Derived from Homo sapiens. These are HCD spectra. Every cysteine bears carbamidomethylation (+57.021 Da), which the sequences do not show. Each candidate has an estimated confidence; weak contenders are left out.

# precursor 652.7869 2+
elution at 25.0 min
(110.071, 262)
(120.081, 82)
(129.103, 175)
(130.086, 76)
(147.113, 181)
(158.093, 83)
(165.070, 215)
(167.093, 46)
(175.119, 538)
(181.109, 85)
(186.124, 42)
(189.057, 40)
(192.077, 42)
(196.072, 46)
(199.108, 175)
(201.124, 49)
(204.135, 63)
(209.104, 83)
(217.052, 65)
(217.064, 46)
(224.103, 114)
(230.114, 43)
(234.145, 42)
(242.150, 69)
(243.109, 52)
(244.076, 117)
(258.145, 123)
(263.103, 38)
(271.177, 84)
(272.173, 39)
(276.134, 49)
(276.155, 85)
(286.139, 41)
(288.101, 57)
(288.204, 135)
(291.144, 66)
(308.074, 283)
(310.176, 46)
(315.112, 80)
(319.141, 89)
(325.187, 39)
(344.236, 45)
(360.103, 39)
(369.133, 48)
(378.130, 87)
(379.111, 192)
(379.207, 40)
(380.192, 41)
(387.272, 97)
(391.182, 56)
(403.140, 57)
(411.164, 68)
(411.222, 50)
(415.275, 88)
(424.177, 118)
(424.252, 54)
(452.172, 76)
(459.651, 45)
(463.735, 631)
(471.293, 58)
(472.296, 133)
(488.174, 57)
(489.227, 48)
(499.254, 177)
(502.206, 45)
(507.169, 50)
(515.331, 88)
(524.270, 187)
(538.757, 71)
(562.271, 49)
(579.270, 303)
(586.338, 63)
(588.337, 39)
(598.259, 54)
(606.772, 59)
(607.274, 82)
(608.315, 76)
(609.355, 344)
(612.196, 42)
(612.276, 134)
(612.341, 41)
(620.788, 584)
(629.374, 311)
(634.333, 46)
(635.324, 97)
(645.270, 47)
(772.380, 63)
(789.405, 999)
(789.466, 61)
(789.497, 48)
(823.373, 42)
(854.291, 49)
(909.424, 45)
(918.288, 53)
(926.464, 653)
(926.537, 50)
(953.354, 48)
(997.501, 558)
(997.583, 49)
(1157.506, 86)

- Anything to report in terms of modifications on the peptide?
  Yes, namely oxidation on M1.

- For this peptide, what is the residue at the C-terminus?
  That is arginine (R).

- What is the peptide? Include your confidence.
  {"M(+15.99)CAHCNQVIR": "confident"}

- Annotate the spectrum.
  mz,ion
110.071,immonium H
158.093,y1-17
175.119,y1
181.109,int(AH-28)
209.104,int(AH)
243.109,int(NQ)
244.076,b2-64
271.177,y2-17
288.204,y2
308.074,b2
315.112,b3-64
369.133,int(CAH)
379.111,b3
387.272,y3
403.140,int(CNQ)
452.172,b4-64
459.651,b7^2+
463.735,y7^2+
499.254,y8^2+
502.206,int(CNQV)
515.331,y4
579.270,y9^2+
612.341,y5-17
620.788,parent-64^2+
629.374,y5
772.380,y6-17
789.405,y6
926.464,y7
997.501,y8